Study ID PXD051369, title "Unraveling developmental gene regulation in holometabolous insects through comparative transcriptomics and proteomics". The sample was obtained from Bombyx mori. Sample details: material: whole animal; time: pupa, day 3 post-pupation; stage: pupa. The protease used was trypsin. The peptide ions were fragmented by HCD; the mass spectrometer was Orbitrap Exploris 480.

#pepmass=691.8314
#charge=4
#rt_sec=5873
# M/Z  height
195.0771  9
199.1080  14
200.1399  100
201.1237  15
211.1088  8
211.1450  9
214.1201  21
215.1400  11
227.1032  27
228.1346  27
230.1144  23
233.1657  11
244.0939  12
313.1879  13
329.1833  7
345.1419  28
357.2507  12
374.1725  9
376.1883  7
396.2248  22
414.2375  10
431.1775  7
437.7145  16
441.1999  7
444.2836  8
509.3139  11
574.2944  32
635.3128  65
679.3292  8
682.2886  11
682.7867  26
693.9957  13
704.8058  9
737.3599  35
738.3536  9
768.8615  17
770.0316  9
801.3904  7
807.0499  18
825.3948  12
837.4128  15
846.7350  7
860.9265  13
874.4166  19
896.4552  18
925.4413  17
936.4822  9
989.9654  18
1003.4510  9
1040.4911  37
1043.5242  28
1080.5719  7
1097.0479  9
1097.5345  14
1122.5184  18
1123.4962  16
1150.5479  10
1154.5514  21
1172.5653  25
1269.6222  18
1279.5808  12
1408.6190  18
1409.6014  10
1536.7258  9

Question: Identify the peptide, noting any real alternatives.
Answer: NLTQDITEEALKEEFEHYGNVER, probability 0.99

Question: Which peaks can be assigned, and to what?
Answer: a2+ (200.1399) | y17++ (1040.4911) | y6+ (737.3599) | y5+ (574.2944) | TQD internal (345.1419) | b2+ (228.1346) | TQ internal (230.1144) | NV internal (214.1201) | y19++ (1154.5514) | y7+ (874.4166) | y11+ (1408.6190) | y16++ (989.9654) | y12++ (768.8615) | y15++ (925.4413) | y7++ (437.7145) | y14++ (860.9265) | y17+++ (693.9957) | y13++ (825.3948) | QD internal (244.0939) | y10+ (1279.5808) | LT internal (215.1400) | y9+ (1150.5479) | y12+ (1536.7258) | y8+ (1003.4510) | y19+++ (770.0316) | y18++ (1097.0479) | y11++ (704.8058) | b2-NH3+ (211.1088) | TEEA internal (431.1775) | b3+ (329.1833)

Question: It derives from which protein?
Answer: RRM domain-containing protein (A0A8R2LVV3), residues 348 to 370 (other genes whose proteins hold it: 7).

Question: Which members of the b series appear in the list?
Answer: b2 and b3.

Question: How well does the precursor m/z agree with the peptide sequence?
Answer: The calculated m/z is 691.8320, so the error is -0.8 ppm.